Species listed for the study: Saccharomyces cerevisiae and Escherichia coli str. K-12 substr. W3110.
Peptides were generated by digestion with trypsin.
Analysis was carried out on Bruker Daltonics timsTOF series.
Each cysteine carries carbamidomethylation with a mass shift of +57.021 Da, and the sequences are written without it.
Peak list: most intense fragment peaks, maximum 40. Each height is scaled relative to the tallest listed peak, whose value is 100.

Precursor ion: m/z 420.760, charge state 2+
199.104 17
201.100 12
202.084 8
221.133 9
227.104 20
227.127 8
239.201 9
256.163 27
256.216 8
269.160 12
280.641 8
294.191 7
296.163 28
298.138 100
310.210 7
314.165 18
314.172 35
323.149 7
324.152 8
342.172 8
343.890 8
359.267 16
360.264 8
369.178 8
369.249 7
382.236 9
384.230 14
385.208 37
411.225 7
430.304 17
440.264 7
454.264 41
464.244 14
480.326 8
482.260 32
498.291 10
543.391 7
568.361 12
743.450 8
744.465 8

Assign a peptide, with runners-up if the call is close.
{"PEALALVK": "very likely, 90%"}

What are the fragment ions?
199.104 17 a2
201.100 12 ?
202.084 8 ?
221.133 9 ?
227.104 20 b2
227.127 8 ?
239.201 9 ?
256.163 27 ?
256.216 8 ?
269.160 12 ?
280.641 8 ?
294.191 7 ?
296.163 28 EAL-H2O internal
298.138 100 b3
310.210 7 ?
314.165 18 ?
314.172 35 EAL internal
323.149 7 ?
324.152 8 ?
342.172 8 ?
343.890 8 ?
359.267 16 y3
360.264 8 ?
369.178 8 ?
369.249 7 ALAL internal
382.236 9 ?
384.230 14 ?
385.208 37 EALA internal
411.225 7 b4
430.304 17 y4
440.264 7 ?
454.264 41 ?
464.244 14 ?
480.326 8 ?
482.260 32 b5
498.291 10 ?
543.391 7 y5
568.361 12 ?
743.450 8 ?
744.465 8 ?

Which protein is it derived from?
D-galactose/methyl-galactoside binding periplasmic protein MglB (mglB, P0AEE5, Escherichia coli), residues 262 to 269.

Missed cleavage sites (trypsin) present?
The peptide contains none.